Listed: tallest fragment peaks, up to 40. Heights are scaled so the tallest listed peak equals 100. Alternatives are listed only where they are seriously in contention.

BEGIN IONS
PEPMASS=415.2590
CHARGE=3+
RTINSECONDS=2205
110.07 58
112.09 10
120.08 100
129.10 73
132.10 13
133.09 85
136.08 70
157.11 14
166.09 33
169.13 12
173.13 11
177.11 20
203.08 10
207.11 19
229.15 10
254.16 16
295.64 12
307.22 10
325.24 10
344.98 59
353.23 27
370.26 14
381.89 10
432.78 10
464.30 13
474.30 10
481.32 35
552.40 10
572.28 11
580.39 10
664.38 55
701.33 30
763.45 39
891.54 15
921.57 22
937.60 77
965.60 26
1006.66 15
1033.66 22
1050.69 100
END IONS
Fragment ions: 112.09 [Imm-R-NH3] | 120.08 [Imm-F] | 166.09 [y1] | 254.16 [b2] | 325.24 [a3] | 353.23 [b3] | 432.78 [b7++] | 464.30 [b4-NH3] | 474.30 [b8-H2O++] | 481.32 [b4] | 552.40 [a5] | 580.39 [b5] | 664.38 [y5] | 763.45 [y6] | 891.54 [y7] | 937.60 [a8] | 965.60 [b8]
Best hit: RPVKVQRTIF
Reliability: secure, 99%
Modifications: none; Calculated monoisotopic mass: 1242.7561 Da; Precursor error: -0.7 ppm; Intensity explained: 41%; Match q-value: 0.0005; From protein: N-acylglucosamine 2-epimerase (RENBP, P51606); Observed mass: 1242.755 Da; Stretches of unproven order: R1-P2, Q6-R7

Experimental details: The sample originates from Homo sapiens. The sample: material: lung tumor tissue; clinical group: non-small cell lung carcinoma; extract: MHC class I immunoprecipitation (W6/32), eluted peptides. Proteolytic digestion was not part of the sample preparation. MS instrument: orbitrap.